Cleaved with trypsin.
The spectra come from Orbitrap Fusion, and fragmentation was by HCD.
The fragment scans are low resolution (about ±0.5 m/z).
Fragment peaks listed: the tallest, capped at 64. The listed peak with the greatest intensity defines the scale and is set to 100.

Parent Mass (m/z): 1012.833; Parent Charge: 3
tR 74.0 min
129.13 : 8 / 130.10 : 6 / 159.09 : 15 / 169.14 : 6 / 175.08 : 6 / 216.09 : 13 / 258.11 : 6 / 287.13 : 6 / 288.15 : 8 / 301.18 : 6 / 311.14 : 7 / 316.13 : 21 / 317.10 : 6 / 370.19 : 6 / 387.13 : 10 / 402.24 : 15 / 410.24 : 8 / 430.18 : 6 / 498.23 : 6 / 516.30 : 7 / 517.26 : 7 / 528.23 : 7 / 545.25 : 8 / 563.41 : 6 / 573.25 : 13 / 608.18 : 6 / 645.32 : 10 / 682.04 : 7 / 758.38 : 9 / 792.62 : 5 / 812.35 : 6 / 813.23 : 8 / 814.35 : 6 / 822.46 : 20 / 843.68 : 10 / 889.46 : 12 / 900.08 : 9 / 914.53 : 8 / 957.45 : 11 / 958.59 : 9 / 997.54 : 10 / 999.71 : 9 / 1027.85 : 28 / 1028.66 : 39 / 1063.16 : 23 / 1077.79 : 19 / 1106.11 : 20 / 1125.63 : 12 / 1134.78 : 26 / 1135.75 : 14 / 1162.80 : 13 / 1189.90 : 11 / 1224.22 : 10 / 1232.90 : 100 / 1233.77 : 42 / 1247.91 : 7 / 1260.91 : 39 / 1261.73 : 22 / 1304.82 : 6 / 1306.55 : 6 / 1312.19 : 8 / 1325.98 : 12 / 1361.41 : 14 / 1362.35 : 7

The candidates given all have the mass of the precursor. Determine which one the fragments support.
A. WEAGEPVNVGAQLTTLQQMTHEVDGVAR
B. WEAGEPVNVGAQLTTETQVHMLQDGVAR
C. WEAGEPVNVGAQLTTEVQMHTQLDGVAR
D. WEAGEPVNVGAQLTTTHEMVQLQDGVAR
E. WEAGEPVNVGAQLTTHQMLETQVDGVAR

Candidate B: WEAGEPVNVGAQLTTETQVHMLQDGVAR. The counts of b and y ions that match are 17 for A, 22 for B, 19 for C, 19 for D and 17 for E.

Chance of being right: 0.98
Identified fragments: 159.09 imm. W, 175.08 y(1)+, 287.13 b(5)++, 288.15 a(2)+, 316.13 b(2)+, 387.13 b(3)+, 402.24 y(4)+, 545.25 a(5)+, 563.41 y(10)++, 573.25 b(5)+, 645.32 y(6)+, 758.38 y(7)+, 822.46 y(23)+++, 843.68 y(15)++, 889.46 y(8)+, 900.08 y(16)++, 999.71 y(18)++, 1027.85 y(19)++, 1077.79 y(20)++, 1125.63 y(10)+, 1134.78 y(21)++, 1232.90 y(23)++, 1260.91 b(23)++, 1325.98 y(25)++, 1361.41 y(26)++